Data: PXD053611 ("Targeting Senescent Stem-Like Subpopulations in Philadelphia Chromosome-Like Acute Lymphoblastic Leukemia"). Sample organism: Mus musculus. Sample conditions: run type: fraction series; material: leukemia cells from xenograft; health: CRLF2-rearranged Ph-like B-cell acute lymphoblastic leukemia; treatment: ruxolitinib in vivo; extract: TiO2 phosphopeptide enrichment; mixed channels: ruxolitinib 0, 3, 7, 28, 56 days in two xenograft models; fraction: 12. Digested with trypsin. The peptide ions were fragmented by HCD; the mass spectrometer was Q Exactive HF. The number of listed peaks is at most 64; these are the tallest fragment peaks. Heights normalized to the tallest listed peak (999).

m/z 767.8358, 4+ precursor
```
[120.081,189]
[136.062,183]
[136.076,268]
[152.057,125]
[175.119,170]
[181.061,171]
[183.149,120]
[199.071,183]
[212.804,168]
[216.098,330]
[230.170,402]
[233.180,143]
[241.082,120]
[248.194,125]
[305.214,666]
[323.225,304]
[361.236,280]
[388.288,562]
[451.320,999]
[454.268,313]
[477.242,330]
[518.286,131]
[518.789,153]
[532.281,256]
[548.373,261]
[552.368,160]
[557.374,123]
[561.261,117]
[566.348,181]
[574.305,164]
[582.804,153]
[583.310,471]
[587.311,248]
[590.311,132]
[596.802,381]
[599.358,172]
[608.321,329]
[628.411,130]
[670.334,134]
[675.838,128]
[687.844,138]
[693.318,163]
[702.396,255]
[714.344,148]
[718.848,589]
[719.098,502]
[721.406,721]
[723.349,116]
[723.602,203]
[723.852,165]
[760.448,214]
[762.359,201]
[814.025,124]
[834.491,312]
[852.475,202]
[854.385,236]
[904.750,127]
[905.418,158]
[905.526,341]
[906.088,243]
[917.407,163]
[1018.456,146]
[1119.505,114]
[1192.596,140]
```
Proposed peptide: (tmtpro)-RIAC(cam)EEEFS(ph)DS(ph)DEEGEGGRK(tmtpro), 0.99
Error: +0.4 ppm; Bond coverage: 9 of 19; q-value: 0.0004; Protein's organism: Mus musculus; Observed mass: 3067.314 Da
Matched peaks: y1 at 451.320, whole tag at 305.214, y8^2 at 583.310, b7^2 at 596.802, y6^2 at 454.268, b3^2 at 323.225, y4^2 at 361.236, b6^2 at 532.281, b10-H3PO4^2 at 762.359, imm. F at 120.081, y8-H2O^2 at 574.305, y7^2 at 518.789, b7 at 1192.596, b8^2 at 670.334, b3-NH3 at 628.411, b2-NH3 at 557.374